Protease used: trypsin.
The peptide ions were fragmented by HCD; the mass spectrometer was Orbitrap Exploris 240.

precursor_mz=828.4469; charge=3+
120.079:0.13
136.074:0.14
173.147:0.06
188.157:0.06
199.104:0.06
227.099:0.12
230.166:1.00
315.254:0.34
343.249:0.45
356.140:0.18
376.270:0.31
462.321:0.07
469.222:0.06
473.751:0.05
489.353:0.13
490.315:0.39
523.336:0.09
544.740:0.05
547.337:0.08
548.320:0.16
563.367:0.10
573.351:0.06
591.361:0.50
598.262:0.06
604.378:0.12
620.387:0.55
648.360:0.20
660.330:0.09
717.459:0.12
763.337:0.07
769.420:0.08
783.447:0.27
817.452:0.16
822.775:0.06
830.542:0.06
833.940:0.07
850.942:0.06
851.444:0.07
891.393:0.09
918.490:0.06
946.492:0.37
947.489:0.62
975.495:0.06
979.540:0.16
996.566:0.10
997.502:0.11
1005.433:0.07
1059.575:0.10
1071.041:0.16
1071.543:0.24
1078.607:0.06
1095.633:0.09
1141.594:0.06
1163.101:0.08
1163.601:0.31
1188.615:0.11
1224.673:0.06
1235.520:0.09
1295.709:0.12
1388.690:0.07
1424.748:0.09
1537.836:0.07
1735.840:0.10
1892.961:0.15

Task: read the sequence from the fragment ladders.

Precursor (3+) at m/z 828.4469: neutral mass 2482.319 Da.

Stepping through the y ions from the C-terminus, beginning from water plus a proton (19.018):
y1 376.270: +357.252 = K(+229.16)
y2 523.336: +147.066 = F
y3 620.387: +97.051 = P
y4 783.447: +163.060 = Y
y6 996.566: +213.119 = a mass that would fit G + R, or N + V
y7 1095.633: +99.067 = V
y8 1224.673: +129.040 = E
y9 1295.709: +71.036 = A
y10 1424.748: +129.039 = E
y11 1537.836: +113.088 = L/I
y? 1892.961: +355.125 = residues not identified by this step
End of the y ladder to MH+: 590.37 = residues not identified by this step

b series read N-terminus first; origin at a proton (1.007):
b1 343.249: +342.242 = L/I with the terminal +229.16
b2 490.315: +147.066 = F
b3 591.361: +101.046 = T
b5 817.452: +226.091 = a mass that would fit E + P
b6 946.492: +129.040 = E
b7 1059.575: +113.083 = L/I
b8 1188.615: +129.040 = E
b10 1388.690: +200.075 = a mass that would fit A + E

These singly charged ions give only part of the sequence: [+229.1629]-LFT<gap 226.091>ELEAEV<gap 213.119>YPFK[+229.1629]. L = Leu or Ile.

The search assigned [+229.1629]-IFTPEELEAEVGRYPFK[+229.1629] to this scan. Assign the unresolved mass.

226.091: PE, 226.095 by calculation
213.119: GR, 213.123 by calculation
Total: 2482.351 Da calculated, 2482.319 Da from the precursor.

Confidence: 99%
Fragment ions: 230.166 is whole tag, 620.387 is y3, 591.361 is b3, 343.249 is b1, 490.315 is b2, 946.492 is b6, 315.254 is a1, 376.270 is y1, 783.447 is y4, 1071.543 is y16++ isotope, 648.360 is y9++, 356.140 is internal PEE, 817.452 is b5, 548.320 is y7++, 979.540 is y6-NH3, 1071.041 is y16++, 1892.961 is y14, 136.074 is imm. Y, 120.079 is imm. F, 1295.709 is y9, 227.099 is internal PE, 997.502 is y15++, 1188.615 is b8, 563.367 is a3, 996.566 is y6, 1059.575 is b7, 1424.748 is y10, 1095.633 is y7, 523.336 is y2, 769.420 is y11++, 833.940 is y12++, 462.321 is a2, 1537.836 is y11, 851.444 is b13++ isotope, 1388.690 is b10, 1224.673 is y8, 573.351 is b3-H2O, 199.104 is internal TP, 850.942 is b13++, 1078.607 is y7-NH3, 822.775 is p-NH3+++, 469.222 is internal PEEL, 598.262 is internal PEELE